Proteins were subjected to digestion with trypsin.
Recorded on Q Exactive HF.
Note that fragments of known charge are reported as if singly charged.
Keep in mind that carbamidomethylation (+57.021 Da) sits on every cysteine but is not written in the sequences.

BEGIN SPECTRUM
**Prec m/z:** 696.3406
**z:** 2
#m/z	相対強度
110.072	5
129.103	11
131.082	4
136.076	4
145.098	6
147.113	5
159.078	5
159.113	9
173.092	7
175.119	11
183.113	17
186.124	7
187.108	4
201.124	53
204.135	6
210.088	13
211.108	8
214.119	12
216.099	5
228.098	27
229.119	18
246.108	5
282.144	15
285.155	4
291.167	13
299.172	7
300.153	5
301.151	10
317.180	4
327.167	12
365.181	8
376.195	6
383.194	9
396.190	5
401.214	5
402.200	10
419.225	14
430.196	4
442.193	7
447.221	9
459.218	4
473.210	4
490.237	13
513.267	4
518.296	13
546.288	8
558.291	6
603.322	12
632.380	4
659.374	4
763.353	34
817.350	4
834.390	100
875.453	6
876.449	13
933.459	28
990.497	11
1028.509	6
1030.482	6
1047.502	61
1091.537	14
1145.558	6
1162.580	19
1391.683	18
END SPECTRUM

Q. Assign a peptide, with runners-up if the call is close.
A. ASSVNVACINSNR
Confidence: 99%

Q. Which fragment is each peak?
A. 131.082 = a(2); 159.078 = b(2); 159.113 = int SV-28; 175.119 = y(1); 186.124 = int VN-28; 187.108 = int SV; 214.119 = int VN; 228.098 = b(3)-18; 246.108 = b(3); 285.155 = int NVA; 301.151 = int SVN; 327.167 = b(4)-18; 376.195 = y(3); 442.193 = b(5)-17; 459.218 = b(5); 473.210 = y(4)-17; 490.237 = y(4); 558.291 = b(6); 603.322 = y(5); 763.353 = y(6); 834.390 = y(7); 933.459 = y(8); 1030.482 = y(9)-17; 1047.502 = y(9)

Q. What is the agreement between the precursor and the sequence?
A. The calculated m/z equals 696.3384; accordingly, the error equals +3.1 ppm.

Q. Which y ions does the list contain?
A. y1, y3, y4, y5, y6, y7, y8 and y9.

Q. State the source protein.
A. Polyketide synthase (SMACR_03130, A0A8S9A1B2), residues 1069 to 1081; the same sequence is also encoded elsewhere (other genes: 2).